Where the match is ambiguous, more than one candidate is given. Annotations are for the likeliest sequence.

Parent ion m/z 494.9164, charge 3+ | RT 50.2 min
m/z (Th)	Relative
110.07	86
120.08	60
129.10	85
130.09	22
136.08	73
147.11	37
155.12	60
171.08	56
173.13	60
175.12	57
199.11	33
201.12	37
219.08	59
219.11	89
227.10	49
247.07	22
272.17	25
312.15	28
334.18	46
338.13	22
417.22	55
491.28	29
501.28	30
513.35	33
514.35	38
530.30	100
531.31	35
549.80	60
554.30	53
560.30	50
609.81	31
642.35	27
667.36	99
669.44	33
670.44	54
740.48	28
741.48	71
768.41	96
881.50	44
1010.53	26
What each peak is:
mz,ion
175.12,y1
417.22,y3
530.30,y4
667.36,y5
334.18,y5 2+
768.41,y6
881.50,y7
1010.53,y8
554.30,y9 2+
609.81,y10-H2O 2+
312.15,b3-CH4SO
219.11,a2
110.07,immonium H
Sequences that fit:
  M(ox)VEPELTHLNQR (99%)
PTMs: oxidation on M1
Theoretical neutral mass: 1481.7297 Da
Mass error: -1.5 ppm
Backbone bonds with an ion: 8 of 11
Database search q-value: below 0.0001
Organism: Mytilus edulis
Measured neutral mass: 1481.727 Da
Order taken from the database: M1-E3, N10-Q11

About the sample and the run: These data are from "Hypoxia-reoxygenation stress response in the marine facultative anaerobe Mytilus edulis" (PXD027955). The material is from Mytilus edulis. Protease: trypsin. The peptides were measured on Q Exactive.